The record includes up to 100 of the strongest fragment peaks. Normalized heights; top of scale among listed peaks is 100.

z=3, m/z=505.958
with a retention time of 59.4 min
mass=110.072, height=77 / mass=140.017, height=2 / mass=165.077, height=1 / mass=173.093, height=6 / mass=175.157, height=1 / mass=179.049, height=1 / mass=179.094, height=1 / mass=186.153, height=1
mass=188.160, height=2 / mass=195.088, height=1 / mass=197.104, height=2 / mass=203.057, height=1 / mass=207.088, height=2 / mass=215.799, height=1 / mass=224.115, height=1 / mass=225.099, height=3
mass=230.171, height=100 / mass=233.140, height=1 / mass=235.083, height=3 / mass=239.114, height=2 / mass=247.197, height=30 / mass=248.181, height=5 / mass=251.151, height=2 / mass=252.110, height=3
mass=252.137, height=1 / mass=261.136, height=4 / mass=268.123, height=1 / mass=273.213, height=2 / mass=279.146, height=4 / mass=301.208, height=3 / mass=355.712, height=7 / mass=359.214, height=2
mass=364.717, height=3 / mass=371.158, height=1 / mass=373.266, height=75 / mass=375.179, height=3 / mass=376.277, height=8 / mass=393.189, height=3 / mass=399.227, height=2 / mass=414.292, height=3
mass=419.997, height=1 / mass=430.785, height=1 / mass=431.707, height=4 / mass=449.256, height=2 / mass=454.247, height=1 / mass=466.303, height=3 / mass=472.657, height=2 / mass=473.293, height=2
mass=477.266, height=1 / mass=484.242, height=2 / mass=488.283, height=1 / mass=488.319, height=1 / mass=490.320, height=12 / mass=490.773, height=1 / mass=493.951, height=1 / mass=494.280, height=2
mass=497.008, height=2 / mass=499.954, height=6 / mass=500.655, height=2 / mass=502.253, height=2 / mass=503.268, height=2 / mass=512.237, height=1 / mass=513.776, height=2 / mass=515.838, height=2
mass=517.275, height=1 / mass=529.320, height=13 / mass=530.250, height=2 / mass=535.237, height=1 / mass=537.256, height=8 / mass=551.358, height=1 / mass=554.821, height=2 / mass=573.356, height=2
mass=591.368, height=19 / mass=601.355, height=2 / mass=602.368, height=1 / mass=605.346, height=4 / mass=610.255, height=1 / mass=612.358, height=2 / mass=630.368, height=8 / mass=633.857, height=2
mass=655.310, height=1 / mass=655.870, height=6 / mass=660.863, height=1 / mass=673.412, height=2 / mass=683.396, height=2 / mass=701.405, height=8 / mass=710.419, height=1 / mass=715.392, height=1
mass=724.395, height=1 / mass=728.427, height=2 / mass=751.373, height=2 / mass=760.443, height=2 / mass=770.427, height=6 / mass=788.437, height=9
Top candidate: (+229.16)-ALDTASHTNK(+229.16) [99%]
Theoretical neutral mass: 1514.8459 Da
Share of listed intensity explained: 56%
Bond coverage: 9 of 9
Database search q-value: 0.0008
Organism: Homo sapiens
Observed mass: 1514.852 Da
Identified fragments: y1 at 376.28 | y2 at 490.32 | y3 at 591.37 | y4 at 728.43 | y4^2 at 364.72 | y7^2 at 494.28 | b1 at 301.21 | b2 at 414.29 | b3 at 529.32 | b4 at 630.37 | b5 at 701.41 | b6 at 788.44 | b8^2 at 513.78 | y2-NH3 at 473.29 | y3-H2O at 573.36 | y4-H2O at 710.42 | y4-H2O^2 at 355.71 | y5-H2O^2 at 399.23 | b4-H2O at 612.36 | b5-H2O at 683.40 | b6-H2O at 770.43 | b7-H2O^2 at 454.25 | a1 at 273.21 | a5 at 673.41 | a6 at 760.44 | precursor-H2O^3 at 499.95 | imm H at 110.07 | tag ion at 230.17

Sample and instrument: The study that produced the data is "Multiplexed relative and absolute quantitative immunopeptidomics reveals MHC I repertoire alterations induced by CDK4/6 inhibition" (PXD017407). The sample derives from Homo sapiens. The sample: strain: SK-MEL-28; material: cultured cells; extract: MHC class I immunoprecipitated peptides. Proteolysis: trypsin. Spectra were recorded on Q Exactive HF using HCD fragmentation.